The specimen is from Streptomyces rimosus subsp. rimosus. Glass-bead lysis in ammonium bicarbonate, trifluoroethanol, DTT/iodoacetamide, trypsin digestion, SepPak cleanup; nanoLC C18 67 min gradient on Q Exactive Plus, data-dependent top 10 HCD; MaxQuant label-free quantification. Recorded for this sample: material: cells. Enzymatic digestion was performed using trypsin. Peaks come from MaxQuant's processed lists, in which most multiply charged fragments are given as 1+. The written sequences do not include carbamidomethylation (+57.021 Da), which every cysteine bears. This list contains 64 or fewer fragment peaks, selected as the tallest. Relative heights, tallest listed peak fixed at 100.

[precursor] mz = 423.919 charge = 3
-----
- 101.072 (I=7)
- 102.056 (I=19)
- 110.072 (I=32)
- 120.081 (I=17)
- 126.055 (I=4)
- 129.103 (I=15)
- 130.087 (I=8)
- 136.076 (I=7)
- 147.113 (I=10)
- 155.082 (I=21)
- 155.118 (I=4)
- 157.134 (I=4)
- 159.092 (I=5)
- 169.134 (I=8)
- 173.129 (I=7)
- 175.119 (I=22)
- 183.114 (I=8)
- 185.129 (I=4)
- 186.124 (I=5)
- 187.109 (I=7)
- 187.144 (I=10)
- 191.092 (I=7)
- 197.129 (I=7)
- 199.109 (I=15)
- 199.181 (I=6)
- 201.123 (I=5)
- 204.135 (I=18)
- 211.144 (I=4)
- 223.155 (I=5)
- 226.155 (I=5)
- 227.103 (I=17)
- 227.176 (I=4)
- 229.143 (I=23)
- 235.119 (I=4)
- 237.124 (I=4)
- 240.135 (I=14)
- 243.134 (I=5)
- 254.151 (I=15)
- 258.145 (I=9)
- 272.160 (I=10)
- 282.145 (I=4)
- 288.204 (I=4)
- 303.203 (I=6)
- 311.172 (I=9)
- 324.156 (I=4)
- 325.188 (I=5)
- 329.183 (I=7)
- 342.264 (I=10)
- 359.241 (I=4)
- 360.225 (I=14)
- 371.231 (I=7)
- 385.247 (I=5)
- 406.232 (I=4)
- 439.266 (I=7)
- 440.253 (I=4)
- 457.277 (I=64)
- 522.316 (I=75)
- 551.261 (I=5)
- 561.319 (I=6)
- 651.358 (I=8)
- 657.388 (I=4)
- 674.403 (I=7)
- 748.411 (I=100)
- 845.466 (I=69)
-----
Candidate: VSALLESLPGVGK
ID confidence: 99%
PTMs: none
Formula: C57H100N14O18
Calculated mass: 1268.7340 Da
Explained intensity: 32%
Backbone bonds with an ion: 9 of 12
Taxon: Streptomyces rimosus
Precursor neutral mass: 1268.735 Da
Order taken from the database: V1-S2, L5-E6, S7-L8
Ions assigned: 147.113 = y1 | 204.135 = y2 | 303.203 = y3 | 360.225 = y4 | 457.277 = y5 | 229.143 = y5^2 | 657.388 = y7 | 187.109 = b2 | 258.145 = b3 | 371.231 = b4 | 129.103 = y1-H2O | 130.087 = y1-NH3 | 186.124 = y2-H2O | 440.253 = y5-NH3 | 240.135 = b3-H2O | 254.151 = PGV internal | 272.160 = SAL internal | 311.172 = PGVG internal | 385.247 = SALL internal | 102.056 = imm(E)